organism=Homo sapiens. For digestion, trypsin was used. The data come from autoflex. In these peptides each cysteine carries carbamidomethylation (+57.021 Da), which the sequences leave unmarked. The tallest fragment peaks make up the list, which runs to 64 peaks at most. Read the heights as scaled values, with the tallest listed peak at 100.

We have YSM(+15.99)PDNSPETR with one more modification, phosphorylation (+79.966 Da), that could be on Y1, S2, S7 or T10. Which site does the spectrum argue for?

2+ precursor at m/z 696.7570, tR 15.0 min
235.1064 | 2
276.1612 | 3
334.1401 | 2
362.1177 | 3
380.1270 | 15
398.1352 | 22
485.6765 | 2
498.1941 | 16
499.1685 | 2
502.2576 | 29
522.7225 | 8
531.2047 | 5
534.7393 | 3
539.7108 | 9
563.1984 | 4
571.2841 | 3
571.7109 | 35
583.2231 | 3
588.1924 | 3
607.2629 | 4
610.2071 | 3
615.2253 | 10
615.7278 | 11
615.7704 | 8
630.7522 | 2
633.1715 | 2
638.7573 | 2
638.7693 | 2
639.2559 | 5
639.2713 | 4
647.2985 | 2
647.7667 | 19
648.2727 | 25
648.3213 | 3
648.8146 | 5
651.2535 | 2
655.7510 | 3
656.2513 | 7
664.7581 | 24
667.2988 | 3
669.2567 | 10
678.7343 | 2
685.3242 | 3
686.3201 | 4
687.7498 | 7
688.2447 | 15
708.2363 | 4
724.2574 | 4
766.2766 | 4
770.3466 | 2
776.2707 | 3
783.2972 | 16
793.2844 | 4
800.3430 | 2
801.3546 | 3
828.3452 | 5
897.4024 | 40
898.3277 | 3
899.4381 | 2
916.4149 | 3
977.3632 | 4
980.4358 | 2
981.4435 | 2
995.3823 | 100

The site is S7, and the peptide is written YSM(+15.99)PDNS(+79.97)PETR. For y2 at 276.1612 and y4 at 502.2576, S7 gives a match and placement on T10 gives none. A fit to b3 at 398.1352, y9++ at 571.7109 and y8 at 995.3823 is obtained with S7 and not with S2. The evidence from b3 at 398.1352, y9++ at 571.7109 and y8 at 995.3823 fits S7 and not Y1.

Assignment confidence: 0.99
Explained peaks: 276.1612 [y2] | 502.2576 [y4] | 669.2567 [y5] | 783.2972 [y6] | 898.3277 [y7] | 995.3823 [y8] | 498.1941 [y8++] | 571.7109 [y9++] | 615.2253 [y10++] | 398.1352 [b3] | 610.2071 [b5] | 724.2574 [b6] | 571.2841 [y5-H3PO4] | 651.2535 [y5-H2O] | 685.3242 [y6-H3PO4] | 766.2766 [y6-NH3] | 800.3430 [y7-H3PO4] | 897.4024 [y8-H3PO4] | 977.3632 [y8-H2O] | 522.7225 [y9-H3PO4++] | 539.7108 [y9-CH4SO++] | 563.1984 [y9-NH3++] | 583.2231 [y10-CH4SO++] | 334.1401 [b3-CH4SO] | 380.1270 [b3-H2O] | 793.2844 [b7-H3PO4] | 647.7667 [precursor-H3PO4++] | 664.7581 [precursor-CH4SO++] | 687.7498 [precursor-H2O++] | 688.2447 [precursor-NH3++] | 615.7278 [y10++ 13C] | 648.2727 [precursor-H3PO4++ 13C]